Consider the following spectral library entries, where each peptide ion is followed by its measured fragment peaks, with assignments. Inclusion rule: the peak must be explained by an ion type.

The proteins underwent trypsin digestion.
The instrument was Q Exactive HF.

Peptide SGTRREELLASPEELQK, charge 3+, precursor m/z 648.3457
{147.113, 13} <y1+>
{227.104, 2} <int(PE)>
{242.151, 3} <int(LQ)>
{257.161, 9} <y2-H2O+>
{258.145, 11} <y2-NH3+>
{272.159, 2} <int(LAS)>
{275.170, 6} <y2+>
{356.146, 4} <int(PEE)>
{388.256, 7} <y3+>
{408.702, 7} <b7++>
{465.244, 2} <b8++>
{513.270, 2} <b9-NH3++>
{517.299, 4} <y4+>
{521.784, 2} <b9++>
{522.291, 3} <b9++ isotope>
{557.307, 4} <b10++>
{591.815, 6} <b11-H2O++>
{600.818, 17} <b11++>
{642.346, 2} <precursor-H2O+++>
{642.671, 19} <precursor-NH3+++>
{713.869, 34} <b13++>
{743.394, 5} <y6+>
{769.383, 2} <b14-H2O++>
{778.390, 100} <b14++>
{799.374, 3} <b7-NH3+>
{830.426, 5} <y7+>
{834.931, 33} <b15++>
{898.963, 26} <b16++>
{912.449, 6} <b8-NH3+>
Conf.: secure

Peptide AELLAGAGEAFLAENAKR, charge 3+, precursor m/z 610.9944
{173.092, 42} <a2+>
{175.119, 29} <y1+>
{201.087, 100} <b2+>
{258.108, 21} <int(AGE)>
{314.171, 60} <b3+>
{488.293, 16} <y4+>
{603.317, 18} <y11++>
{617.338, 30} <y5+>
{688.374, 76} <y6+>
{702.863, 64} <y14++>
{759.403, 17} <y15++>
{801.456, 69} <y7+>
{948.521, 67} <y8+>
{1019.563, 58} <y9+>
{1205.627, 23} <y11+>
{1333.693, 10} <y13+>
Conf.: secure